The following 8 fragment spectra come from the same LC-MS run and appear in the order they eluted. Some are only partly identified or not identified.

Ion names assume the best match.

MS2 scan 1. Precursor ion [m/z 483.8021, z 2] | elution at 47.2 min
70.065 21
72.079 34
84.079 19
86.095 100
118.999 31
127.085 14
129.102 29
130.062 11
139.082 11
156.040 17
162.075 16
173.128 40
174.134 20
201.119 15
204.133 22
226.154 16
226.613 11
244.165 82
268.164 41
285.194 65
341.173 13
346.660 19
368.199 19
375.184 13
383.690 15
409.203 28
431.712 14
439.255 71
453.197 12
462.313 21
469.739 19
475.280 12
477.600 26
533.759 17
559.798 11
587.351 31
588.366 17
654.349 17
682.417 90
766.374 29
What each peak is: no assignments
Peptide matches: no confident match

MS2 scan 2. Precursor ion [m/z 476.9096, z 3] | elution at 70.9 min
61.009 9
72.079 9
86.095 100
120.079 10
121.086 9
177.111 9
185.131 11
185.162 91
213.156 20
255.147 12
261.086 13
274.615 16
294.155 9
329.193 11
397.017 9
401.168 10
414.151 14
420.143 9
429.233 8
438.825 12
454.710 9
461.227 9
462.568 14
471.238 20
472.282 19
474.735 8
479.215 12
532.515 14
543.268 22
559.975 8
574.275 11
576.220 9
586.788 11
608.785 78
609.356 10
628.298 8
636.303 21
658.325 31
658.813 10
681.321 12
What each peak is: no assignments
Peptide matches: unidentified

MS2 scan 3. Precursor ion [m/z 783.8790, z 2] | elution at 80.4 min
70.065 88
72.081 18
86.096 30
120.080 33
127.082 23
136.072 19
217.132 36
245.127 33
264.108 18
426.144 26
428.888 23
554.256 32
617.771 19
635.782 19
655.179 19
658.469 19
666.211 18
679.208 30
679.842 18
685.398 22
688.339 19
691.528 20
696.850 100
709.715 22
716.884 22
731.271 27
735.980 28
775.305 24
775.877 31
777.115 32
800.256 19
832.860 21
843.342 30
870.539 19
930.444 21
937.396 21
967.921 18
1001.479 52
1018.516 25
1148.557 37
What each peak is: immonium P (70.065) | immonium F (120.080) | y4 (554.256) | y11-NH3(2+) (688.339) | y11(2+) (696.850) | y7 (930.444) | y8 (1001.479) | y9 (1148.557)
Peptide matches:
- SSPFFAGYRPQFY (prob. 70%)

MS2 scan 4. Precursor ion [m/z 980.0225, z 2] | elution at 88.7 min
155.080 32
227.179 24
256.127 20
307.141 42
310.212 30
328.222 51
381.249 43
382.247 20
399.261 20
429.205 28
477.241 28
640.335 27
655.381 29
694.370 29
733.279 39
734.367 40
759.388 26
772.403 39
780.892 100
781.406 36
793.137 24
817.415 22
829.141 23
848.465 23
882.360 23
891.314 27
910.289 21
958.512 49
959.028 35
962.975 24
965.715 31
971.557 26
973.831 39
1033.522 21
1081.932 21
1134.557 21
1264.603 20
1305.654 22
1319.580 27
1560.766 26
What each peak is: b2 (227.179) | int APS (256.127) | y2 (307.141) | b3-H2O (310.212) | b3 (328.222) | b4-H2O (381.249) | b4 (399.261) | y4 (477.241) | y6 (734.367) | y14(2+) (780.892) | y9 (1033.522) | y10 (1134.557) | y11 (1305.654) | y14 (1560.766)
Peptide matches:
- LITAPSAK[Carbamyl]TLGEWAGLC[Carbamidomethyl]K (prob. 90%)
Theoretical neutral mass: 1958.0295 Da; Protein: 40S ribosomal protein S12 (L484_003301, W9RC98); Residues whose order the peaks leave open: P5-A7, L10-E12, W13-A14, G15-L16, C17-K18

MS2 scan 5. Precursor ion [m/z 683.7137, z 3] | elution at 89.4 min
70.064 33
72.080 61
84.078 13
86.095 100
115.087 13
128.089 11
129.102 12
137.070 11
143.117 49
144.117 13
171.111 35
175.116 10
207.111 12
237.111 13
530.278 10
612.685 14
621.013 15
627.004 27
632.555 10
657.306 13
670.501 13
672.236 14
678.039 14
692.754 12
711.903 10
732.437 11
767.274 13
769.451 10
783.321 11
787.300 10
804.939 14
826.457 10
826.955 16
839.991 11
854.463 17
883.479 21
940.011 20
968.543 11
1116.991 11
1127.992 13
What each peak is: immonium V (72.080) | immonium L/I (86.095) | y1-H2O (129.102) | a2 (143.117) | b2 (171.111) | precursor-NH3(3+) (678.039) | y15(2+) (826.457) | y15(2+)+i (826.955) | b8 (854.463) | y16(2+) (883.479) | y17(2+) (940.011)
Peptide matches:
- AVINDGLK[Carbamyl]LDLGHALSLEK (prob. 30%)

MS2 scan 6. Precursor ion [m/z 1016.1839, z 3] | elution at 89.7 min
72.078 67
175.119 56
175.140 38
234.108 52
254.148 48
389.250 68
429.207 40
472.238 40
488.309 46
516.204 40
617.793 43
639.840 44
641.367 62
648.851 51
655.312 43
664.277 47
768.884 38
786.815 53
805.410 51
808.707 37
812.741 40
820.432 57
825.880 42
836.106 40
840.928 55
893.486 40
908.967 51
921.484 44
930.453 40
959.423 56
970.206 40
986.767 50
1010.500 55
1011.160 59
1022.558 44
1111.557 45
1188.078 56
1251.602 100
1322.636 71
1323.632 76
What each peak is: y1 (175.119) | y3 (389.250) | b5 (429.207) | y12-NH3(2+) (617.793) | b13-NH3(2+) (639.840) | b7 (641.367) | y15(2+) (768.884) | y7 (820.432) | y16(2+) (825.880) | y8 (921.484) | precursor-NH3(3+) (1010.500) | b10-NH3 (1022.558) | y12 (1251.602) | y13 (1322.636) | y13+i (1323.632)
Peptide matches:
- NVGASLVK[Carbamyl]QVANATNDVAGDGTTC[Carbamidomethyl]ATVLTR (prob. 40%)

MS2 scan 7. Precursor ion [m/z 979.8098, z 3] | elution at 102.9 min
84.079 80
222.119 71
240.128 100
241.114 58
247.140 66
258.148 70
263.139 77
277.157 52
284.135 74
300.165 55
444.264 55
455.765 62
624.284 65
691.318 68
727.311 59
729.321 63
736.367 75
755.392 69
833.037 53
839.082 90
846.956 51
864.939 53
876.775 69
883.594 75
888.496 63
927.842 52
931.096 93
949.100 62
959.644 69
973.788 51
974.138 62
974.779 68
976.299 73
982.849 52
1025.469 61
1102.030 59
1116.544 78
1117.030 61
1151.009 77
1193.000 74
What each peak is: no assignments
Peptide matches: none found

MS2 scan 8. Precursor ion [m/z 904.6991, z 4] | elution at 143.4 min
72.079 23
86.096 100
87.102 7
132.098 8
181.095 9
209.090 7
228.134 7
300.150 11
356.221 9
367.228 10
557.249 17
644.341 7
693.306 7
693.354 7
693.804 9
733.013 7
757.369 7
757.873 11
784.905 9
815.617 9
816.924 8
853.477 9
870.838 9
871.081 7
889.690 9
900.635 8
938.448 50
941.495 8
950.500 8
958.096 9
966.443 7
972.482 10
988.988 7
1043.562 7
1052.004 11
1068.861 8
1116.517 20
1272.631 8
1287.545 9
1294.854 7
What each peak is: immonium V (72.079) | immonium L/I (86.096) | int EAV (300.150) | b6 (557.249) | y13(2+) (693.804) | b14(2+) (757.369) | b14(2+)+i (757.873) | y18(2+) (938.448) | b9 (972.482) | y20(2+) (1052.004) | y21(2+) (1116.517) | y12 (1287.545)
Peptide matches:
- AADEAVK[Carbamyl]MILDAIEQVGGIYVVTADHGNAEDMVK (prob. 35%)

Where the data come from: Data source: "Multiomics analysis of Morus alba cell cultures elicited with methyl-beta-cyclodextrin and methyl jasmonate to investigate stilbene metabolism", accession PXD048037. Species of origin: Morus alba. Recorded for this sample: material: suspension culture cells; extract: total protein, phenol extraction, tryptic digest. Digestion was done with trypsin. Spectra were recorded on 6550 iFunnel Q-TOF LC/MS using CID fragmentation.